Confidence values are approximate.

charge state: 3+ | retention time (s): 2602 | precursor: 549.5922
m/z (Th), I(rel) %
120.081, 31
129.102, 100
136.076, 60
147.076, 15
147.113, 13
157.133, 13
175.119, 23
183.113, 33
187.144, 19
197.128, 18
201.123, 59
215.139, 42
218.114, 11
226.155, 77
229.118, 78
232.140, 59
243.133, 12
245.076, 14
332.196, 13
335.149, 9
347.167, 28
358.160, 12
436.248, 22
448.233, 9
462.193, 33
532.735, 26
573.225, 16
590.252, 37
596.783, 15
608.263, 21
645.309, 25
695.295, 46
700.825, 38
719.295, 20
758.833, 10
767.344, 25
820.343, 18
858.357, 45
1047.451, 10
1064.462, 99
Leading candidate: LDEPKPFTEQDDGR (very strong)
PTMs: none
Formula: C70H107N19O27
Monoisotopic mass: 1645.7584 Da
Precursor error: -2.2 ppm
Share of listed intensity explained: 59%
Bond coverage: 12 of 13
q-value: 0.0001
Protein match: PX domain-containing protein (GL50803_0016595, A8B344)
Position in protein: 86-99
Stretches of unproven order: P6-F7
Labelled peaks: 1064.462 y9, 229.118 b2, 226.155 PK internal, 201.123 a2, 232.140 y2, 700.825 y12-H2O^2, 590.252 y5, 462.193 y4, 120.081 F immonium, 347.167 y3, 532.735 y9^2, 645.309 y11^2, 767.344 y13^2, 175.119 y1, 719.295 y6, 820.343 y7, 573.225 y5-NH3, 596.783 y10^2, 245.076 DE internal, 358.160 b3, 758.833 y13-NH3^2

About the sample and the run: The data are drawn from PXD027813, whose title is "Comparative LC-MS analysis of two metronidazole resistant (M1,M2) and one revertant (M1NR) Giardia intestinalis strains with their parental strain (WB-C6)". The sample comes from Giardia lamblia ATCC 50803. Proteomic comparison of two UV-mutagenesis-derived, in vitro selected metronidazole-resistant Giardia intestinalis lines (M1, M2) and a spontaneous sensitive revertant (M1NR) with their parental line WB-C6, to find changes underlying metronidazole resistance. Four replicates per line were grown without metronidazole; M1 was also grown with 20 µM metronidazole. Trophozoites grown to 80% confluence in TYI-S-33, PBS-washed pellets lysed in octyl glucopyranoside/6 M urea, reduced, alkylated, on-filter trypsin digest; label-free 150 min C18 reversed-phase gradient on Q Exactive Plus Orbitrap. Experimental condition: material: trophozoite cells; medium: TYI-S-33; strain: WB-C6; genotype: parental, metronidazole sensitive. Enzyme used for proteolysis: trypsin. Acquired on Q Exactive Plus with HCD.